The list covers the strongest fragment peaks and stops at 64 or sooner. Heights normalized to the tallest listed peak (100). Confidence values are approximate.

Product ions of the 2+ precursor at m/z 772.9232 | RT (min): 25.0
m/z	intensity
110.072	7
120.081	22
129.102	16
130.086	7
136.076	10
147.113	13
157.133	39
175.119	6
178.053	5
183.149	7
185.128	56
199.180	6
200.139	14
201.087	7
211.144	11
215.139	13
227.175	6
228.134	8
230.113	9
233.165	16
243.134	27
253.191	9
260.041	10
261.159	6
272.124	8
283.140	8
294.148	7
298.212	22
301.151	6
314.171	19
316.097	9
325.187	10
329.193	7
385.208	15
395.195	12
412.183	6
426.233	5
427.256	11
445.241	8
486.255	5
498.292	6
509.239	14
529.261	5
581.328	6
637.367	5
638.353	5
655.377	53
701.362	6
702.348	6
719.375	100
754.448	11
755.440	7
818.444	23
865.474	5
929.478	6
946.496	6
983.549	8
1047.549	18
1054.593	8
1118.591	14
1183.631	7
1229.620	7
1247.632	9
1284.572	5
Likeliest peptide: ALIQ(deam)ATQVPLNTM(ox)K (0.99)
Chemical formula: C67H117N17O22S; Share of listed intensity explained: 79%; Bond coverage: 11 of 13; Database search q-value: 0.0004; Source protein: Methenyltetrahydrofolate cyclohydrolase (COPRO5265_0481, B5Y7U3); Residues: 106-119; Taxon: Coprothermobacter proteolyticus; Stretches of unproven order: A1-L2, P9-L10
Explained peaks:
| m/z | ion |
|---|---|
| 147.113 | y1 |
| 294.148 | y2 |
| 395.195 | y3 |
| 509.239 | y4 |
| 719.375 | y6 |
| 818.444 | y7 |
| 946.496 | y8 |
| 1047.549 | y9 |
| 1118.591 | y10 |
| 1247.632 | y11 |
| 185.128 | b2 |
| 298.212 | b3 |
| 427.256 | b4 |
| 498.292 | b5 |
| 129.102 | y1-H2O |
| 130.086 | y1-NH3 |
| 445.241 | y4-CH4SO |
| 655.377 | y6-CH4SO |
| 701.362 | y6-H2O |
| 702.348 | y6-NH3 |
| 754.448 | y7-CH4SO |
| 929.478 | y8-NH3 |
| 983.549 | y9-CH4SO |
| 1054.593 | y10-CH4SO |
| 1183.631 | y11-CH4SO |
| 1229.620 | y11-H2O |
| 581.328 | b6-H2O |
| 157.133 | a2 |
| 183.149 | int(PL-CO) |
| 199.180 | int(LI-CO) |
| 200.139 | int(QV-CO) |
| 201.087 | int(Q(deam)A) |
| 211.144 | int(PL) |
| 215.139 | int(IQ(deam)-CO) |
| 227.175 | int(LI) |
| 228.134 | int(QV) |
| 230.113 | int(TQ) |
| 243.134 | int(IQ(deam)) |
| 283.140 | int(ATQ-H2O) |
| 301.151 | int(ATQ) |
| 314.171 | int(IQ(deam)A) |
| 325.187 | int(QVP) |
| 426.233 | int(TQVP) |

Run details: Recorded for this sample: organism: SEM1b microbial consortium (Ruminiclostridium thermocellum, Coprothermobacter proteolyticus, Methanothermobacter thermautotrophicus and others); material: cells from culture; medium: spruce cellulose medium; time: 13 h. The digesting enzyme was trypsin. Note that the data were acquired on Q Exactive with HCD fragmentation.